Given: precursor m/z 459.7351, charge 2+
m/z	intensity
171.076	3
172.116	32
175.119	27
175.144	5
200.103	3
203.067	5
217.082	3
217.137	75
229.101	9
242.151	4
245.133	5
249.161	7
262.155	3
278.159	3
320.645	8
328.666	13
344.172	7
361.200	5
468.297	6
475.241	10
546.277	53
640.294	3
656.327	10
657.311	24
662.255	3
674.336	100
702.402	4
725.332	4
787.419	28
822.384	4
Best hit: MLQANWR - 99%
Mods: none
Theoretical neutral mass: 917.4542 Da
Matched intensity: 73%
Bonds covered: 6 of 6
Source protein: IQ domain-containing protein N (IQCN, A0A8U0S9D6)
Residues the ladder does not order: none
What each peak is:
ion	m/z
y1	175.119
y2	361.200
y3	475.241
y4	546.277
y5	674.336
y6	787.419
b2	245.133
y2-NH3	344.172
y5-NH3	657.311
a2	217.137
QA internal	200.103
LQ internal	242.151

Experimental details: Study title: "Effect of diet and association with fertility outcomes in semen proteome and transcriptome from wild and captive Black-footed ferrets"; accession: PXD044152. The sample material stems from Mustela nigripes. The protease used was trypsin.